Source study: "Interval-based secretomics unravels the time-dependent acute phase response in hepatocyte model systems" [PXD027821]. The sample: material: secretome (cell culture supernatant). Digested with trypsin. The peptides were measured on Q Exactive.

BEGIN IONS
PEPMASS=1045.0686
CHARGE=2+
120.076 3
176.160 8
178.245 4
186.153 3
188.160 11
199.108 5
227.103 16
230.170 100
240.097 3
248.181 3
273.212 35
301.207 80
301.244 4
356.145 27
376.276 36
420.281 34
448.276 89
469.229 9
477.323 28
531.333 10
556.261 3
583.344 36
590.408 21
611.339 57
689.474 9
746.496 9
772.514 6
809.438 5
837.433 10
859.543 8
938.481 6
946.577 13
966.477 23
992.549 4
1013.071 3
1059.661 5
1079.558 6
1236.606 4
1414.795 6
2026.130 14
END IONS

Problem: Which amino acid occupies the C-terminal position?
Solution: That is lysine (K).

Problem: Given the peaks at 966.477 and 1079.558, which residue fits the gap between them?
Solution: Peak-to-peak difference 113.081; matches leucine or isoleucine (L/I), residue mass 113.084.

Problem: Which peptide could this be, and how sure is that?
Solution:
* [TMT6plex]-AFYPEEISSM[Oxidation]VLTK[TMT6plex] [99%]

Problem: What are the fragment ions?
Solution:
| m/z | ion |
|---|---|
| 376.276 | y1+ |
| 477.323 | y2+ |
| 590.408 | y3+ |
| 689.474 | y4+ |
| 301.207 | b1+ |
| 448.276 | b2+ |
| 611.339 | b3+ |
| 837.433 | b5+ |
| 966.477 | b6+ |
| 1079.558 | b7+ |
| 772.514 | y5-CH4SO+ |
| 859.543 | y6-CH4SO+ |
| 946.577 | y7-CH4SO+ |
| 1059.661 | y8-CH4SO+ |
| 1414.795 | y11-CH4SO+ |
| 273.212 | a1+ |
| 420.281 | a2+ |
| 583.344 | a3+ |
| 809.438 | a5+ |
| 938.481 | a6+ |
| 1013.071 | parent-CH4SO++ |
| 199.108 | internal PE-CO |
| 227.103 | internal PE |
| 356.145 | internal PEE |
| 469.229 | internal PEEI |
| 556.261 | internal PEEIS |
| 230.170 | cleaved tag |

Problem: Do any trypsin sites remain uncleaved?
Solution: No site was missed.

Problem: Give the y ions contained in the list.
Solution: y1, y2, y3 and y4.

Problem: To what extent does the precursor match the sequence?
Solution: Referenced to the computed m/z of 1045.0682, the error is +0.4 ppm.